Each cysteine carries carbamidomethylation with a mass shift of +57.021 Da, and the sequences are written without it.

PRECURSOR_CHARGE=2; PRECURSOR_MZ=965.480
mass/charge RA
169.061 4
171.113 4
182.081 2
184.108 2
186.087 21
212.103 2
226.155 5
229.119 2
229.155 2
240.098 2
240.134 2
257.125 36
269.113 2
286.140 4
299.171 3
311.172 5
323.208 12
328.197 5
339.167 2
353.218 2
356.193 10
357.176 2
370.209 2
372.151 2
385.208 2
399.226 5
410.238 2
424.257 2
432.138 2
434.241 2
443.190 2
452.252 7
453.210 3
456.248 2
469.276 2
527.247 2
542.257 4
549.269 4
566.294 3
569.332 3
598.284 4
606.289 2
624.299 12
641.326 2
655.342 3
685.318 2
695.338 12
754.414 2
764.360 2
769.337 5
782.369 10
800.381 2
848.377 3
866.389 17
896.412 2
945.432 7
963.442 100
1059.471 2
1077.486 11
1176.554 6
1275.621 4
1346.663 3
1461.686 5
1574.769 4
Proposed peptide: GQAVIDAVVNPPKEGDASY, probability 99%
Formula: C84H132N22O30; Intensity explained: 83%; Cleavages seen: 13 of 18; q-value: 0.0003; From protein: alanine transaminase (C32F10.8, O01685); Measured neutral mass: 1928.945 Da
Peak annotations: 963.44 y9+ | 257.13 b3+ | 186.09 b2+ | 866.39 y8+ | 624.30 int(PPKEGD) | 323.21 int(PPK) | 1077.49 y10+ | 356.19 b4+ | 945.43 y9-H2O+ | 452.25 b5-NH3+ | 1176.55 y11+ | 226.16 int(PK) | 1461.69 y14+ | 769.34 y7+ | 311.17 int(VNP) | 399.23 int(AVID) | 328.20 a4+ | 171.11 int(AV) | 1574.77 y15+ | 598.28 int(PKEGDA) | 169.06 b2-NH3+ | 1275.62 y12+ | 286.14 int(DAV) | 655.34 b7+ | 566.29 b6-H2O+ | 299.17 int(QAV) | 1346.66 y13+ | 848.38 y8-H2O+ | 527.25 int(PKEGD) | 240.10 b3-NH3+ | 212.10 int(NP) | 754.41 b8+ | 229.12 int(ID) | 269.11 y2+ | 1059.47 y10-H2O+ | 182.08 y1+ | 339.17 b4-NH3+ | 385.21 int(DAVV) | 410.24 int(VVNP) | 184.11 int(NP-CO) | 469.28 b5+

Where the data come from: In terms of species, the sample is from Caenorhabditis elegans. The sample: strain: syp-4::ha(ie29); gfp::cosa-1(meIs8); genotype: HA-tagged SYP-4, GFP-tagged COSA-1; material: meiotic nuclei from germline; time: young adult (48 hours after L1); medium: peptone-enriched nematode growth medium with E. coli OP50; treatment: bait: anti-HA antibody (SYP-4::HA); extract: anti-HA immunoprecipitation, in-gel digestion. The proteins underwent chymotrypsin digestion.